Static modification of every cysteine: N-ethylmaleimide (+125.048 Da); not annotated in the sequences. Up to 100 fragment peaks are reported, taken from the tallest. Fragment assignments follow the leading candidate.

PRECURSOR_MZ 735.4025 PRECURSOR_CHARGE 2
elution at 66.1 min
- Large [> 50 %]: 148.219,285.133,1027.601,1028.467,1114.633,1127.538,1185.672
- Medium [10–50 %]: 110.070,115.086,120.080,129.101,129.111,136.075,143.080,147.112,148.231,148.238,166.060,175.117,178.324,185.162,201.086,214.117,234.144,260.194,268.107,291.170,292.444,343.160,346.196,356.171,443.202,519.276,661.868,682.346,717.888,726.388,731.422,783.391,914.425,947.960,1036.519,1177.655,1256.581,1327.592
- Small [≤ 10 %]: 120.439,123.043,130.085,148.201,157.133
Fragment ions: 147.112 [y1] | 1027.601 [y9] | 1114.633 [y10] | 1185.672 [y11] | 661.868 [y12(2+)] | 285.133 [b2] | 356.171 [b3] | 443.202 [b4] | 129.101 [y1-H2O] | 130.085 [y1-NH3] | 110.070 [immonium H] | 120.080 [immonium F]
Call: FHASPLTLDEIVK (confidence 90%)
Calculated monoisotopic mass: 1468.7926 Da | Precursor error: -1.5 ppm | Share of listed intensity explained: 38% | Bond coverage: 5 of 12 | Cleavage: one end was not made by the enzyme

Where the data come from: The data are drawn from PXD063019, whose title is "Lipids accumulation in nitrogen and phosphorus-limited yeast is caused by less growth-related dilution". Species in the dataset: Yarrowia lipolytica and Rhodotorula toruloides. The sample: strain: IFO0880; material: cells; method: label-free data-dependent acquisition, Orbitrap Fusion Lumos. Proteins were proteolysed with trypsin. The data were collected using HCD fragmentation.